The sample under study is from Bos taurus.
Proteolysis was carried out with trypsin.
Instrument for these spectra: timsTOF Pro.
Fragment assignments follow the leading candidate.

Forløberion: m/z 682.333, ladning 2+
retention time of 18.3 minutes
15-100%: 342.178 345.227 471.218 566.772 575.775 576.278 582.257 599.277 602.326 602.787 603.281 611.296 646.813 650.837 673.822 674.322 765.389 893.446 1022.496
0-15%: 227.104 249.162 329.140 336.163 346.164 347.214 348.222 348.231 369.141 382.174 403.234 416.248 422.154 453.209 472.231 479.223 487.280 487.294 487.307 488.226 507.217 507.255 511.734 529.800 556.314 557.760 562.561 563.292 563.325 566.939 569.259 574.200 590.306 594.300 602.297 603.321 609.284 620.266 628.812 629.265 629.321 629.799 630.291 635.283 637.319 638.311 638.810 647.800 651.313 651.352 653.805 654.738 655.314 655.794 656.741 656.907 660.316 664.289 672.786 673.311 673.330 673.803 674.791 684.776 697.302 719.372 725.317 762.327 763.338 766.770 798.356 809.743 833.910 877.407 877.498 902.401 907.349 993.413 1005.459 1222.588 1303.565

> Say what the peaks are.
342.178 -> b4; 345.227 -> y3; 453.209 -> b5-H2O; 471.218 -> b5; 487.294 -> y5; 566.772 -> y10-H2O 2+; 575.775 -> y10 2+; 582.257 -> b6-NH3; 599.277 -> b6; 602.297 -> y11-H2O 2+; 602.326 -> y6; 602.787 -> y11-NH3 2+; 611.296 -> y11 2+; 638.311 -> y12-NH3 2+; 638.810 -> y12-NH3 2+ isotope; 646.813 -> y12 2+; 673.330 -> parent-H2O 2+; 673.822 -> parent-NH3 2+; 674.322 -> parent-NH3 2+ isotope; 762.327 -> b7; 765.389 -> y7; 893.446 -> y8; 1005.459 -> y9-NH3; 1022.496 -> y9

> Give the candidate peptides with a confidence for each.
AAAQEQYS(fo)AAVAR
Conf.: very likely

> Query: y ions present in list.
y3, y5, y6, y7, y8, y9, y10, y11 and y12.

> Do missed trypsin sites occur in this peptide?
Count: 0.

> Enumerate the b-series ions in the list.
b4, b5, b6 and b7.